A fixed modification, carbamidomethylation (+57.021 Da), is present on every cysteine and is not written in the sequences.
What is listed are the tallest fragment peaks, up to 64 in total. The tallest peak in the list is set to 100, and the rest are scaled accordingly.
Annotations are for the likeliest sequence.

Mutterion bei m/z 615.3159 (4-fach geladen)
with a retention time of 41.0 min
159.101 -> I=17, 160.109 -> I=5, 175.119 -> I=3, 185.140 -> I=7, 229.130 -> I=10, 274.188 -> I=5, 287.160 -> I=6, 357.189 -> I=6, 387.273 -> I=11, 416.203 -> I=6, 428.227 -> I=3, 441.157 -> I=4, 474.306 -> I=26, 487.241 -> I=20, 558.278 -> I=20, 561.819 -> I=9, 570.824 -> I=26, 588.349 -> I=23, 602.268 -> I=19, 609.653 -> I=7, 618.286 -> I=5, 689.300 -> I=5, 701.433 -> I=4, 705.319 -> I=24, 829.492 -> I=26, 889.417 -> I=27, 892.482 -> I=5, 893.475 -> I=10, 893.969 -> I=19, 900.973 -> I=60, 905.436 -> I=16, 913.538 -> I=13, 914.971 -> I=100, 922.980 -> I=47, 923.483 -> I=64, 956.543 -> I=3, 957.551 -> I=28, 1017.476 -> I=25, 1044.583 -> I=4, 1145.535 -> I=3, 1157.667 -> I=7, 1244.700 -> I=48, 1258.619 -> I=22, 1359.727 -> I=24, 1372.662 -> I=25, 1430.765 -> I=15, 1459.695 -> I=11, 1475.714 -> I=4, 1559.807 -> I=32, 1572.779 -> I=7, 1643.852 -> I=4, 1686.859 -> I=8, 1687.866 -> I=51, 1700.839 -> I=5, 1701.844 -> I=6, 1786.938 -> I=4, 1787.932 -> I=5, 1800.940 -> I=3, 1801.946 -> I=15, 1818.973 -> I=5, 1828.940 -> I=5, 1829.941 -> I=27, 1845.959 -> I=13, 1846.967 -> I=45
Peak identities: 957.551: y8 | 1372.662: b12
Interpretation: TALPNM(ox)DREAKEEYHVVIQAK
Reliability: tentative
Runners-up: -
Precursor neutral mass: 2457.234 Da

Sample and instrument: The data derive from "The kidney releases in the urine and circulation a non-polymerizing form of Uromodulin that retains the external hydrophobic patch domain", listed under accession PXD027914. The material is from Homo sapiens. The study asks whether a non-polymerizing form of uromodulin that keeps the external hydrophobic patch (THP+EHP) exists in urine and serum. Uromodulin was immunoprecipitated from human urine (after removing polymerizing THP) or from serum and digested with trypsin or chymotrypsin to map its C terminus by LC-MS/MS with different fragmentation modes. Sample details: method: Orbitrap Fusion Lumos, trypsin digest, EThcD. Digested with trypsin. Fragmentation method: EThcD.